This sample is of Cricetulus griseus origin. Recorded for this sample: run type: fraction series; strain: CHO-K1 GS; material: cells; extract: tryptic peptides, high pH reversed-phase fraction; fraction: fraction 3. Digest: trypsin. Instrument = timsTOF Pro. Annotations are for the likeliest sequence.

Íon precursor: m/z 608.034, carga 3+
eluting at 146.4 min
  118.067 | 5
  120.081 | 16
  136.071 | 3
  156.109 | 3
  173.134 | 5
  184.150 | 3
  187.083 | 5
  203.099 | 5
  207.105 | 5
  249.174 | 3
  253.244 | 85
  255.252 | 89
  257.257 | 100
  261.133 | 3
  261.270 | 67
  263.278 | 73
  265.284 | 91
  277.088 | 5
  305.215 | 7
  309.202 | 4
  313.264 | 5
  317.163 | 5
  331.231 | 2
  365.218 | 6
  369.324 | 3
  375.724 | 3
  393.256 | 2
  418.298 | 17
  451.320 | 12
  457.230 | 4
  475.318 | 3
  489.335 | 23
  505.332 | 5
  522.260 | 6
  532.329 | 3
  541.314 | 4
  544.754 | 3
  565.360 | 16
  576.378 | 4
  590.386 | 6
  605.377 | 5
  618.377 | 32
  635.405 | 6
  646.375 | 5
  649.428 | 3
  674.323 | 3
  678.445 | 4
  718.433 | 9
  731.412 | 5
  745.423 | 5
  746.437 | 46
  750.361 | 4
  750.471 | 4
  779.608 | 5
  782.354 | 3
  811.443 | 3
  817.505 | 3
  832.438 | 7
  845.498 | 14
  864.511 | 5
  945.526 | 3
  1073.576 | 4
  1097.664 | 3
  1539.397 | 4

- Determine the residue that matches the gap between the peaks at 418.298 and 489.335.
  A gap of 71.037 fits alanine (A), residue mass 71.037.

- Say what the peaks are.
  y1 +K[TMTpro]	451.320
y2 +N	565.360
y3 +I	678.445
y5 +DA	864.511
b1 +[TMTpro]-I	418.298
b2 +A	489.335
b3 +E	618.377
b4 +Q	746.437
b5 +V	845.498
a3	590.386
a5	817.505
tag ion	305.215

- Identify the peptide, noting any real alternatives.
  [TMTpro]-IAEQVLDAINK[TMTpro]
ID confidence: high
Alternatives: none